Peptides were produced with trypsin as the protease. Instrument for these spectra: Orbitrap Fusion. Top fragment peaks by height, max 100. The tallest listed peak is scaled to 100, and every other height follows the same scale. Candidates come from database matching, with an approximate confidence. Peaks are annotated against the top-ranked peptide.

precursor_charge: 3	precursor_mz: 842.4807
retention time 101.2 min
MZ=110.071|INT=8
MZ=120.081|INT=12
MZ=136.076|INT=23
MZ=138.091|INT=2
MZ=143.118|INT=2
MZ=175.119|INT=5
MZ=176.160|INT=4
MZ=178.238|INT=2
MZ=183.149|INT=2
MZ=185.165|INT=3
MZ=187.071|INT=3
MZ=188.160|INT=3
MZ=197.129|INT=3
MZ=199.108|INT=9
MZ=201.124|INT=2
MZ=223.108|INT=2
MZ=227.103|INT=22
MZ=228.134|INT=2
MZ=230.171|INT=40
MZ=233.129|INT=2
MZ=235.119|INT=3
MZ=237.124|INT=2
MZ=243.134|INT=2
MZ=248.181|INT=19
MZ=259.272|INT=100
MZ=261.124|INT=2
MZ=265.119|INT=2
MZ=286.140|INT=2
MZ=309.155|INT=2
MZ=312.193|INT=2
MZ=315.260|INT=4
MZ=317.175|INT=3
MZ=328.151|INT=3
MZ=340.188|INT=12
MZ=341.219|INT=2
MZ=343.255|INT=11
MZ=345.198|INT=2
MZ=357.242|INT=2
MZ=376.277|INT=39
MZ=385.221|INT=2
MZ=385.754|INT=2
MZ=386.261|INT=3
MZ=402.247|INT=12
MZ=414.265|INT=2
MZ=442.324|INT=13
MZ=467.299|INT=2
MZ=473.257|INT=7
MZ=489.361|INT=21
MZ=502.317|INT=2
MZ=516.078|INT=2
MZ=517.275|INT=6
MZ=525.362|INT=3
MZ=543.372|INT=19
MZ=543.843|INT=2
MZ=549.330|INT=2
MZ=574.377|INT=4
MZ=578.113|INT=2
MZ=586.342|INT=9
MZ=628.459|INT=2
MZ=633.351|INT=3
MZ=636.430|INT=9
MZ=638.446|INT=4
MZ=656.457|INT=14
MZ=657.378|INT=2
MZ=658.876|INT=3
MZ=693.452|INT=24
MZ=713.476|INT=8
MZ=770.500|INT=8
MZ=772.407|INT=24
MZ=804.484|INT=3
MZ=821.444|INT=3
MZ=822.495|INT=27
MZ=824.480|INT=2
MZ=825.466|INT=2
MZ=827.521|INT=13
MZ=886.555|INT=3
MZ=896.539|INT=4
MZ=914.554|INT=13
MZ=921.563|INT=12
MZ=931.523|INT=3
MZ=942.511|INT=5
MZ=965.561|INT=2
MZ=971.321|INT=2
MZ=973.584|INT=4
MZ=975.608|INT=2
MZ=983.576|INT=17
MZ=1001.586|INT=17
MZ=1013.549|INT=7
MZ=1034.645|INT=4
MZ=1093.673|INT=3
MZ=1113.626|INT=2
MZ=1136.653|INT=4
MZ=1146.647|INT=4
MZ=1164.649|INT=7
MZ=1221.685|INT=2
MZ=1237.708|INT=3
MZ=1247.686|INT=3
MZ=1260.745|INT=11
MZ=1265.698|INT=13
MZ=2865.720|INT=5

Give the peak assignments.
376.277,y1 +K[TMT6plex]
489.361,y2 +I
636.430,y3 +F
693.452,y4 +G
822.495,y5 +E
921.563,y6 +V
1034.645,y7 +L
1260.745,y9 +PE
343.255,b1 +[TMT6plex]-I
442.324,b2 +V
543.372,b3 +T
656.457,b4 +I
713.476,b5 +G
770.500,b6 +G
827.521,b7 +G
914.554,b8 +S
1001.586,b9 +S
1164.649,b10 +Y
1265.698,b11 +T
804.484,y5-H2O
525.362,b3-H2O
638.446,b4-H2O
896.539,b8-H2O
983.576,b9-H2O
1146.647,b10-H2O
1247.686,b11-H2O
315.260,a1
628.459,a4
886.555,a8
973.584,a9
1136.653,a10
1237.708,a11
187.071,EG internal
199.108,TP internal
201.124,VT internal
227.103,PE internal
228.134,IGG internal
237.124,YT-CO internal
243.134,EL internal
265.119,YT internal
286.140,VEG internal
328.151,TPE internal
340.188,PEL internal
120.081,imm F
136.076,imm Y
230.171,tag ion

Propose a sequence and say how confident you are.
[TMT6plex]-IVTIGGGSSYTPELVEGFIK[TMT6plex] - almost certain, 99%

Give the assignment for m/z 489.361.
At m/z 489.361 the ion is y2, which denotes the last 2 residues (IK), charge 1+.

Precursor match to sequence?
Expected m/z 842.4804; deviation +0.3 ppm.